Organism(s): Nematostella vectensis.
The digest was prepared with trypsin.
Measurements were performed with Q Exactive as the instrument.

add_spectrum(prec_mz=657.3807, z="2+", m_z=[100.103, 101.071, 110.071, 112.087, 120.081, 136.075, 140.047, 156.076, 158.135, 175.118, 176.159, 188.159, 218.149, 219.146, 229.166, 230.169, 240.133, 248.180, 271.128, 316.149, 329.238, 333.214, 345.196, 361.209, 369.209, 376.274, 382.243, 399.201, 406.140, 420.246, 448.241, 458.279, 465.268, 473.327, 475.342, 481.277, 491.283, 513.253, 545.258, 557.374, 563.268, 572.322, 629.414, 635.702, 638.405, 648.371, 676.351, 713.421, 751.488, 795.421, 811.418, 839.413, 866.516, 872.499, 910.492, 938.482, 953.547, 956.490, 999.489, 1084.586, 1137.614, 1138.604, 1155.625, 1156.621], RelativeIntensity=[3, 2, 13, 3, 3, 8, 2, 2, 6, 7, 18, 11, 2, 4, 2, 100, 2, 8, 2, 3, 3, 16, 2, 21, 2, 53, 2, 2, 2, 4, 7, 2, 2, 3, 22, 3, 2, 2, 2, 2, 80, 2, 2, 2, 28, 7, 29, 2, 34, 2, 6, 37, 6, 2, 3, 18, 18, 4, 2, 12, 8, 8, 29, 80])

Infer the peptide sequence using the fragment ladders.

The precursor ion (m/z 657.3807, charge 2+) has a neutral mass of 1312.747 Da.

y series, read from the C-terminus, beginning at water plus a proton (19.018):
y1 376.274: +357.256 = K(+229.16)
y2 475.342: +99.068 = V
y3 638.405: +163.063 = Y
y4 751.488: +113.083 = L/I
y5 866.516: +115.028 = D
y6 953.547: +87.031 = S
The last y ion falls 360.21 short of MH+, which corresponds to M with the terminal +229.16

b ladder from the N-terminus, baseline proton = 1.007:
b1 361.209: +360.202 = M with the terminal +229.16
b2 448.241: +87.032 = S
b3 563.268: +115.027 = D
b4 676.351: +113.083 = L/I
b5 839.413: +163.062 = Y
b6 938.482: +99.069 = V
How far from the last b ion to MH+ minus water? 357.26 = K(+229.16)

The peptide comes out as [TMT6plex]-MSDIYVK[TMT6plex], calculated mass 1312.747 Da. Telling L from I takes more than these masses.

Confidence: 99%
Peak assignments: 376.274 -> y1, 475.342 -> y2, 638.405 -> y3, 751.488 -> y4, 866.516 -> y5, 953.547 -> y6, 361.209 -> b1, 448.241 -> b2, 563.268 -> b3, 676.351 -> b4, 839.413 -> b5, 938.482 -> b6, 545.258 -> b3-H2O, 333.214 -> a1, 420.246 -> a2, 811.418 -> a5, 910.492 -> a6, 648.371 -> p-H2O++, 316.149 -> int. SDI, 136.075 -> imm(Y), 230.169 -> tag ion